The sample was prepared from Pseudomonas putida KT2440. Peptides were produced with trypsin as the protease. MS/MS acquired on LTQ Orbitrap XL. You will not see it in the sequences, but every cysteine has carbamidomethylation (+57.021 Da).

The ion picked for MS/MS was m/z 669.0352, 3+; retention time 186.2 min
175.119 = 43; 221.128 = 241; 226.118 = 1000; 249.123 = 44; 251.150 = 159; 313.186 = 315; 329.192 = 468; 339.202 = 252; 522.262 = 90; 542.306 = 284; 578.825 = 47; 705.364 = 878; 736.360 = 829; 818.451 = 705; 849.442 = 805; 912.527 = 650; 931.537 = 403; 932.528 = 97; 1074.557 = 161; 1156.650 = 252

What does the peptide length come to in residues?
Peptide length = 18 residues.

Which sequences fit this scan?
HIAEAVDIPQILYNVPGR (confidence 99%)

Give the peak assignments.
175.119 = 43 [y1]; 221.128 = 241 [?]; 226.118 = 1000 [b4^2]; 249.123 = 44 [?]; 251.150 = 159 [b2]; 313.186 = 315 [?]; 329.192 = 468 [y3]; 339.202 = 252 [internal IPQ]; 522.262 = 90 [b5]; 542.306 = 284 [y5]; 578.825 = 47 [y10^2]; 705.364 = 878 [y6]; 736.360 = 829 [b7]; 818.451 = 705 [y7]; 849.442 = 805 [b8]; 912.527 = 650 [?]; 931.537 = 403 [y8]; 932.528 = 97 [?]; 1074.557 = 161 [b10]; 1156.650 = 252 [y10]

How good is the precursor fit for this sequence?
Compared with the calculated m/z (669.0337), the error amounts to +2.2 ppm.

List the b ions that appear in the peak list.
b2, b4, b5, b7, b8 and b10.